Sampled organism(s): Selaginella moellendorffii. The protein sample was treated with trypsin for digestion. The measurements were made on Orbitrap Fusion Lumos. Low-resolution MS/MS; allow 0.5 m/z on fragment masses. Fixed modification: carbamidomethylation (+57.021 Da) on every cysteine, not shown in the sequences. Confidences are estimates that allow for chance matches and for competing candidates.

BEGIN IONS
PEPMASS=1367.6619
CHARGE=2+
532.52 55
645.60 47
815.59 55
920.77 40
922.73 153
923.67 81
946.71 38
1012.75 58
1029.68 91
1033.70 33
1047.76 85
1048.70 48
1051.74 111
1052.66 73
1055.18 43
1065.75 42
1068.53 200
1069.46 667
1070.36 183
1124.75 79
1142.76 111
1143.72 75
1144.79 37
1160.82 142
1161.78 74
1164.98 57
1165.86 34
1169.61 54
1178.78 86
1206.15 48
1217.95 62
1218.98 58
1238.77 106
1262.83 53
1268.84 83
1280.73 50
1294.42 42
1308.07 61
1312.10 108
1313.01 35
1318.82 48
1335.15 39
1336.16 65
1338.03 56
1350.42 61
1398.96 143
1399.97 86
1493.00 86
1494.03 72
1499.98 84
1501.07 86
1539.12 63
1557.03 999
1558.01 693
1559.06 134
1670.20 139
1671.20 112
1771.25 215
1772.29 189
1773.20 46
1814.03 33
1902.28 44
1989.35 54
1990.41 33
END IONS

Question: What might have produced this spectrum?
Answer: LTSLDESSMTIGTSM[Oxidation]IEGGYLGSQLK (confidence 99%)

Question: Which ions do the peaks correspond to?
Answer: 532.52 = y5 | 645.60 = y6 | 815.59 = b8-H2O | 922.73 = y9 | 923.67 = y9 iso1 | 946.71 = b9-H2O | 1029.68 = y20-H2O++ | 1033.70 = y10-H2O | 1047.76 = b10-H2O | 1051.74 = y10 | 1052.66 = y10 iso1 | 1065.75 = b10 | 1160.82 = b11-H2O | 1164.98 = y11 | 1165.86 = y11 iso1 | 1178.78 = b11 | 1318.82 = b13-H2O | 1398.96 = y13 | 1399.97 = y13 iso1 | 1499.98 = y14 | 1501.07 = y14 iso1 | 1539.12 = y15-H2O | 1557.03 = y15 | 1558.01 = y15 iso1 | 1670.20 = y16 | 1671.20 = y16 iso1 | 1771.25 = y17 | 1772.29 = y17 iso1 | 1902.28 = y18 | 1989.35 = y19 | 1990.41 = y19 iso1

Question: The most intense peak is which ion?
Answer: m/z 1557.03 represents y15, namely the last 15 residues (GTSMIEGGYLGSQLK), charge 1+.